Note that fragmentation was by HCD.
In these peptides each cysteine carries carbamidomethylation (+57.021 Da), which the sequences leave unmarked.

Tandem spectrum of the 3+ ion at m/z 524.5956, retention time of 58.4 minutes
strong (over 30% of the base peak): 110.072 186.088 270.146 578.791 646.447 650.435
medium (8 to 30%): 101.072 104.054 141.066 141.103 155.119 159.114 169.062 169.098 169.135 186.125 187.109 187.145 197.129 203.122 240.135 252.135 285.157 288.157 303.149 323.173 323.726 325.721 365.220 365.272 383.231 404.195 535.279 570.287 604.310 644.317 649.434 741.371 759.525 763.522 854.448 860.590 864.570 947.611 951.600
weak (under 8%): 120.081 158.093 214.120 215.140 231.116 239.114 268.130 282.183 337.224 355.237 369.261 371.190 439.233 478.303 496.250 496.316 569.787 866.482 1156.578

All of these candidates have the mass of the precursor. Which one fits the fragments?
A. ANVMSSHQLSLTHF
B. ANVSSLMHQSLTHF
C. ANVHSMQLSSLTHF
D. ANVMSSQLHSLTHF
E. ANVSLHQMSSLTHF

D: ANVMSSQLHSLTHF.

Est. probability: 99%
Matched peaks:
ion	m/z
Imm-Q	101.072
Imm-M	104.054
Imm-H	110.072
Imm-F	120.081
a2+	158.093
b2-NH3+	169.062
b2+	186.088
b3-NH3+	268.130
b3+	285.157
y2+	303.149
y6++	371.190
y3+	404.195
internal-HSLT	439.233
y9++	535.279
y10-H2O++	569.787
y10-NH3++	570.287
y10++	578.791
y5+	604.310
y11++	644.317
y6+	741.371
y7+	854.448
y10+	1156.578